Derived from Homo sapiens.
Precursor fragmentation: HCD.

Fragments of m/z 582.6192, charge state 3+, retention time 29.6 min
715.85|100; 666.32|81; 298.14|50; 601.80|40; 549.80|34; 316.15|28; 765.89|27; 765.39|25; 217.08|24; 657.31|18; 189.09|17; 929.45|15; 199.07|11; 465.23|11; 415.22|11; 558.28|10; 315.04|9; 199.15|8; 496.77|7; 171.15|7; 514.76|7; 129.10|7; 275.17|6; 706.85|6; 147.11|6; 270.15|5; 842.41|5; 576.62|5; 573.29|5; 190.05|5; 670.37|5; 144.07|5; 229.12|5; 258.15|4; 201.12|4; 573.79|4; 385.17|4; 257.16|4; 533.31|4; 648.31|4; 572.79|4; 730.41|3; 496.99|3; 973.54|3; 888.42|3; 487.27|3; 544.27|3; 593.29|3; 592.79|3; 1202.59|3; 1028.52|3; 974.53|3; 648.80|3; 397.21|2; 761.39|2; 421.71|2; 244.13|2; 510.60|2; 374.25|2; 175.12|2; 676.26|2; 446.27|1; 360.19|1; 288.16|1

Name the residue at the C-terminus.
Residue: arginine (R).

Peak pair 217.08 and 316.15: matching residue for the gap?
The spacing of 99.07 matches valine (V), whose residue mass is 99.07.

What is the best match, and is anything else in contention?
DTVVESSVSGDHSGTLR
Estimated confidence: confident
Alternative assignments: none in contention

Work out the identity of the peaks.
715.85 = y14²⁺ | 666.32 = y13²⁺ | 298.14 = b3-H2O | 601.80 = y12²⁺ | 316.15 = b3 | 765.89 = y15²⁺ isotope | 765.39 = y15²⁺ | 217.08 = b2 | 657.31 = y13-H2O²⁺ | 189.09 = a2 | 929.45 = y9 | 199.07 = b2-H2O | 465.23 = y9²⁺ | 415.22 = b4 | 558.28 = y11²⁺ | 199.15 = internal VV | 171.15 = internal VV-CO | 514.76 = y10²⁺ | 706.85 = y14-H2O²⁺ | 842.41 = y8 | 576.62 = p-H2O³⁺ | 670.37 = y6 | 229.12 = internal VE | 201.12 = internal TV | 533.31 = y5 | 544.27 = b5 | 593.29 = y12-H2O²⁺ isotope | 592.79 = y12-H2O²⁺ | 1202.59 = y12 | 1028.52 = y10 | 397.21 = b4-H2O | 421.71 = y8²⁺ | 244.13 = internal VSG | 510.60 = y15³⁺ | 175.12 = y1 | 446.27 = y4 | 288.16 = a3